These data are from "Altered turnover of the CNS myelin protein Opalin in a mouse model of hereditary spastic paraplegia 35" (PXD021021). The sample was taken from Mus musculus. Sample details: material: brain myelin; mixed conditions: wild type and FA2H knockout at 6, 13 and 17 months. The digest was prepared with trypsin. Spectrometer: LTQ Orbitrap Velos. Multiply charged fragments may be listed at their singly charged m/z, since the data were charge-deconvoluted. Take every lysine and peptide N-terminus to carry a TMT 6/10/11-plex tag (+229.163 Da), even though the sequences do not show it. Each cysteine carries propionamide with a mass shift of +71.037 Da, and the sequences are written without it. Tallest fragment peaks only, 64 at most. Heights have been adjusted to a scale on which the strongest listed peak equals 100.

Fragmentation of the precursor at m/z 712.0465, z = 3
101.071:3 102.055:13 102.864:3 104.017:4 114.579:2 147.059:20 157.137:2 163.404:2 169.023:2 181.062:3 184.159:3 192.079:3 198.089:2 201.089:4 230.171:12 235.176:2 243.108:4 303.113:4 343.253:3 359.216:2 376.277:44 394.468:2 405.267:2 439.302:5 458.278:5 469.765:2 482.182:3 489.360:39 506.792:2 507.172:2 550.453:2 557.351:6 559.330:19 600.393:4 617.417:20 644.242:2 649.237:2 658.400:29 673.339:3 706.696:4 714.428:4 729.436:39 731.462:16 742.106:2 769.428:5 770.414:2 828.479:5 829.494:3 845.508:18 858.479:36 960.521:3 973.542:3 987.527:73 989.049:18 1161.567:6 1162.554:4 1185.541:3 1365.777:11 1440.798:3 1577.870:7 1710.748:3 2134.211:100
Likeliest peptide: LTDVAEECQNNQLK
Conf.: very high
Modified residues: only the fixed ones | Precursor mass error: +1.6 ppm | Share of listed intensity explained: 60% | Backbone bonds with an ion: 12 of 13 | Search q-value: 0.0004 | Residues the ladder does not order: T2-D3
Peak labels: Imm-Q at 101.071, Imm-E at 102.055, internal-AE at 201.089, tag ion at 230.171, internal-QN at 243.108, internal-CQ at 303.113, b1 at 343.253, y1 at 376.277, y2 at 489.360, b3 at 559.330, y3-NH3 at 600.393, y3 at 617.417, b4 at 658.400, y4-NH3 at 714.428, b5 at 729.436, y4 at 731.462, y5-NH3 at 828.479, y5 at 845.508, b6 at 858.479, b7 at 987.527, b8 at 1161.567